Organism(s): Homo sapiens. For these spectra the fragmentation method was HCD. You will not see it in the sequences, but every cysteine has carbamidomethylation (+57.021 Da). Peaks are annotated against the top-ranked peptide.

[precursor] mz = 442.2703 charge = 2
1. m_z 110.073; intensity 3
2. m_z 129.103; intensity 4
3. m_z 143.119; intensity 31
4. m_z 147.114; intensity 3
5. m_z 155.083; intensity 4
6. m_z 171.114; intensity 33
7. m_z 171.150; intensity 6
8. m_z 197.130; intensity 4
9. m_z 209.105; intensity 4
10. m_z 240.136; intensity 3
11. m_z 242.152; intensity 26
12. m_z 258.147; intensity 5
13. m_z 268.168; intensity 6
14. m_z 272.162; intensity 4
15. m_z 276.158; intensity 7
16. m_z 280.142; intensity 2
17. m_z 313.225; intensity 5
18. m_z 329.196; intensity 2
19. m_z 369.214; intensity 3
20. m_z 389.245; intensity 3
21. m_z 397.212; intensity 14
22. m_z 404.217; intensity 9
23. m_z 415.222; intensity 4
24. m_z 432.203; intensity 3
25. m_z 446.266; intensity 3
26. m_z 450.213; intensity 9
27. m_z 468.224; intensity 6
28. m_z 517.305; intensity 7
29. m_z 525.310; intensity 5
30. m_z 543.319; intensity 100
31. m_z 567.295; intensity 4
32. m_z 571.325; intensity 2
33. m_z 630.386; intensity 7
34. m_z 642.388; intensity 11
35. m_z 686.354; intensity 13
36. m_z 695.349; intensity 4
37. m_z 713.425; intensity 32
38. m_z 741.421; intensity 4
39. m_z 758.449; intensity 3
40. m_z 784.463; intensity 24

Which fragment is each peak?
147.11  y1 +K
276.16  y2 +E
389.25  y3 +L
446.27  y4 +G
543.32  y5 +P
272.16  y5^2
642.39  y6 +V
713.43  y7 +A
784.46  y8 +A
171.11  b2 +VA
242.15  b3 +A
129.10  y1-H2O
258.15  y2-H2O
525.31  y5-H2O
143.12  a2
155.08  int PG
197.13  int VP
268.17  int AVP
397.21  int PGLE

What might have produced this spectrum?
VAAVPGLEK
Conf.: secure